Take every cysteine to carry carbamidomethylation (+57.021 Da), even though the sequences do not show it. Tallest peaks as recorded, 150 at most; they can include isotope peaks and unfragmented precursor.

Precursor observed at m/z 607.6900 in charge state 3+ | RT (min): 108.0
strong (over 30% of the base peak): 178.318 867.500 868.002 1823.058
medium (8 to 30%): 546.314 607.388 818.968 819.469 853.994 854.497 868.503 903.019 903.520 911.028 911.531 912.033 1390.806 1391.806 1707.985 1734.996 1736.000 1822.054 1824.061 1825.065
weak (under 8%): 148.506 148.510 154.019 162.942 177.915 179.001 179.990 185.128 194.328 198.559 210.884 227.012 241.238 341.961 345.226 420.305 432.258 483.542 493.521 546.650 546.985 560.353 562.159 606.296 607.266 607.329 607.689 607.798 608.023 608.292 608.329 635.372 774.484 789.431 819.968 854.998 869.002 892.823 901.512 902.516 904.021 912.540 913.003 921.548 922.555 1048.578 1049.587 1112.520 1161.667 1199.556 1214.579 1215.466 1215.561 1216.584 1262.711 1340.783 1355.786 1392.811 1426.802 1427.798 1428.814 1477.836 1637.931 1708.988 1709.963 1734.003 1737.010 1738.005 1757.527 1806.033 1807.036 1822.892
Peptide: AIPPSFASIFLTKSTKL
Certainty: high, 99%
Elemental formula: C87H141N19O23
Theoretical neutral mass: 1820.0448 Da
Backbone bonds with an ion: 11 of 16
Neutral mass: 1820.048 Da
Order not fixed by the main ion series: F6-I9, T15-K16
Identified fragments: [(185.13, "b2+"), (345.23, "z3+"), (432.26, "z4+"), (546.31, "y15+++"), (546.65, "y15+++ iso1"), (546.99, "y15+++ iso2"), (560.35, "z5+"), (607.69, "precursor+++"), (608.02, "precursor+++ iso1"), (774.48, "z7+"), (818.97, "y15++"), (819.47, "y15++ iso1"), (819.97, "y15++ iso2"), (853.99, "c16++"), (854.50, "c16++ iso1"), (855.00, "c16++ iso2"), (867.50, "z16++"), (868.00, "z16++ iso1"), (868.50, "z16++ iso2"), (869.00, "z16++ iso3"), (911.03, "precursor++"), (911.53, "precursor++ iso1"), (912.03, "precursor++ iso2"), (912.54, "precursor++ iso3"), (921.55, "z8+"), (922.56, "z8+H+"), (1048.58, "c10+"), (1049.59, "c10+ iso1"), (1161.67, "c11+"), (1262.71, "c12+"), (1340.78, "z12+H+"), (1355.79, "y12+"), (1390.81, "c13+"), (1391.81, "c13+ iso1"), (1392.81, "c13+ iso2"), (1426.80, "z13+"), (1427.80, "z13+ iso1"), (1428.81, "z13+ iso2"), (1477.84, "c14+"), (1734.00, "z16+"), (1735.00, "z16+H+"), (1736.00, "z16+H+ iso1"), (1737.01, "z16+H+ iso2"), (1738.01, "z16+H+ iso3")]

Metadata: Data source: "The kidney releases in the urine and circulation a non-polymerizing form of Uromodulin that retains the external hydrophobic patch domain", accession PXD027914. The sample originates from Homo sapiens. The protease used was chymotrypsin. Which fragmentation method? EThcD.